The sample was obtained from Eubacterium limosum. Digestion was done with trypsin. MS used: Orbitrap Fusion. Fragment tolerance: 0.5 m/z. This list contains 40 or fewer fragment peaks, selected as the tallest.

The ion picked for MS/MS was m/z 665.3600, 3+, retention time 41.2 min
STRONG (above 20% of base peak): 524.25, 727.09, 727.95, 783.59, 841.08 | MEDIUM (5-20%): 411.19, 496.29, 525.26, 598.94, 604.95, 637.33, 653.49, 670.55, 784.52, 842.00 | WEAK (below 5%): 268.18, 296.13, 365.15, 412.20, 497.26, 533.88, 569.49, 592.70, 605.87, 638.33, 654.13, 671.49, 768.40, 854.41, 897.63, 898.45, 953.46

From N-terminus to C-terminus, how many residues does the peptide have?
Number of residues: 19.

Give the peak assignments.
y8 = 854.41; y9 = 953.46; y11^2 = 569.49; y12^2 = 604.95; y13^2 = 670.55; y14^2 = 727.09; y15^2 = 783.59; y16^2 = 841.08; y17^2 = 897.63; y17^3 = 598.94; b3-18 = 296.13; b4-18 = 411.19; b5-18 = 524.25; b6-18 = 637.33; b4-18 iso1 = 412.20; b5-18 iso1 = 525.26; b6-18 iso1 = 638.33

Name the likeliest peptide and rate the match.
- EALDIIMAALVDADHGVIK, probability 0.99